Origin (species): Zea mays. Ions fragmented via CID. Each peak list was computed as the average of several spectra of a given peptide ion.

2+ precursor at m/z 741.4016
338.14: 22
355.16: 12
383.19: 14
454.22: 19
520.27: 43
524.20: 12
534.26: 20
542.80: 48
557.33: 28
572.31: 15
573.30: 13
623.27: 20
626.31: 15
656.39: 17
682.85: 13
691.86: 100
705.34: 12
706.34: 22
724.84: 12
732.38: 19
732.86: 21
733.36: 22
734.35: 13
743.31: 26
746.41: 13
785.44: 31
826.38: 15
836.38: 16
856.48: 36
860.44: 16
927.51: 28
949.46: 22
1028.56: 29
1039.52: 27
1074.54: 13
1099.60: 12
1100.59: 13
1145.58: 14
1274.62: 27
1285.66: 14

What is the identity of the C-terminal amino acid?
Arginine (R)

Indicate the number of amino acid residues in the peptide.
Peptide length = 15 residues.

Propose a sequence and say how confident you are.
VPGEATAAEVSPVVR (almost certain)

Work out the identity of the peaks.
355.16 internal-PGEA; 383.19 b4; 454.22 b5; 557.33 y5; 626.31 b7; 656.39 y6; 682.85 y14-H2O 2+; 691.86 y14 2+; 732.38 precursor-H2O 2+; 785.44 y7; 826.38 b9; 856.48 y8; 927.51 y9; 1028.56 y10; 1099.60 y11; 1100.59 y11 M+1; 1285.66 y13

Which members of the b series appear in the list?
b4, b5, b7 and b9.

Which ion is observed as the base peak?
At m/z 691.86 the ion is y14 2+, which denotes the last 14 residues (PGEATAAEVSPVVR), charge 2+.